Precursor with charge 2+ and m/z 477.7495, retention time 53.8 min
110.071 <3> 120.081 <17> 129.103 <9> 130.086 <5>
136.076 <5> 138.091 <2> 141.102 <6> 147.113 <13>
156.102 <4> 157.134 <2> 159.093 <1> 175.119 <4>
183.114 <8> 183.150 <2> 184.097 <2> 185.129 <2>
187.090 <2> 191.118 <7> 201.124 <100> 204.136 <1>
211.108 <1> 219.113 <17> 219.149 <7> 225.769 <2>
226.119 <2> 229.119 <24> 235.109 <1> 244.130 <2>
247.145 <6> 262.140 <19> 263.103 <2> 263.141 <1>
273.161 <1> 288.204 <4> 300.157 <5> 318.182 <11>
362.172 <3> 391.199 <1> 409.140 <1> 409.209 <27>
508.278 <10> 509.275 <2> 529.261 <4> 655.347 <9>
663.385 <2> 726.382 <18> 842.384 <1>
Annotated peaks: Imm-F = 120.081, y1-18 = 129.103, y1-17 = 130.086, y1 = 147.113, internal LA-28 = 157.134, internal LA = 185.129, internal AF-28 = 191.118, a2 = 201.124, b2-18 = 211.108, internal AF = 219.113, internal FV-28 = 219.149, b2 = 229.119, internal FD-28 = 235.109, y2-18 = 244.130, internal FV = 247.145, y2 = 262.140, internal FD = 263.103, b3 = 300.157, internal AFV = 318.182, internal VFD = 362.172, y3-18 = 391.199, y3 = 409.209, y4 = 508.278, y5 = 655.347, y6 = 726.382
Call: DLAFVFDK (prob. 99%)
PTMs: none
Molecular formula: C46H67N9O13
Calculated mass: 953.4858 Da
Error: -1.5 ppm
Explained intensity: 84%
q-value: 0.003
Neutral mass: 953.484 Da
Residues the ladder does not order: D1-L2

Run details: The protein sample was treated with trypsin for digestion. Precursors were fragmented using HCD.